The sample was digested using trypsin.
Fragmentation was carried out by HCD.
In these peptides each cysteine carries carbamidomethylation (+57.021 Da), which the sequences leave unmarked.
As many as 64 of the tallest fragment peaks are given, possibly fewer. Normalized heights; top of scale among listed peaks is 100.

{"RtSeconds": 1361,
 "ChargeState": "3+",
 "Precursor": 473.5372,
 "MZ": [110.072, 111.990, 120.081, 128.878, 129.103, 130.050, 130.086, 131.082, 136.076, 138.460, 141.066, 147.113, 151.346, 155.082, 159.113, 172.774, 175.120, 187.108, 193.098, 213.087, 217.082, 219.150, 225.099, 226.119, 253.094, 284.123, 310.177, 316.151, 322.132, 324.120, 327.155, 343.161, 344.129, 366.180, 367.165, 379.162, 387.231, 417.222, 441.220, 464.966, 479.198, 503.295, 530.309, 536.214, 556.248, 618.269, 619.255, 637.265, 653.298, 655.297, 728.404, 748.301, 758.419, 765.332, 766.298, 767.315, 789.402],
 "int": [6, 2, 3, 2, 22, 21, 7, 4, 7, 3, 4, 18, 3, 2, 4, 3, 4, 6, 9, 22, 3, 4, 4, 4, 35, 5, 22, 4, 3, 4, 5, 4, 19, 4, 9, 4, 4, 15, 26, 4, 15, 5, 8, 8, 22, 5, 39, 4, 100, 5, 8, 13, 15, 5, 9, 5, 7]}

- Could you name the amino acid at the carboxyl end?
  It is lysine (K).

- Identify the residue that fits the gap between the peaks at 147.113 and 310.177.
  The gap is 163.064, which matches tyrosine (Y), residue mass 163.063.

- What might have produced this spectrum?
  1. DHPQ(deam)GTEPDMYK [0.99]

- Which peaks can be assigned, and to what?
  - Imm-H, 110.072
- y1-H2O, 129.103
- y1-NH3, 130.086
- Imm-Y, 136.076
- y1, 147.113
- internal PD, 213.087
- a2, 225.099
- b2, 253.094
- y2, 310.177
- y5^2+, 327.155
- internal PDM, 344.129
- y3, 441.220
- b4, 479.198
- b5, 536.214
- y4, 556.248
- b6-H2O, 619.255
- b6, 637.265
- y5, 653.298
- b7-H2O, 748.301
- y6-NH3, 765.332
- b7, 766.298

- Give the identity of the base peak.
  The signal at m/z 653.298 corresponds to y5, namely the last 5 residues (PDMYK), charge 1+.

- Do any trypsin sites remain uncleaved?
  None present.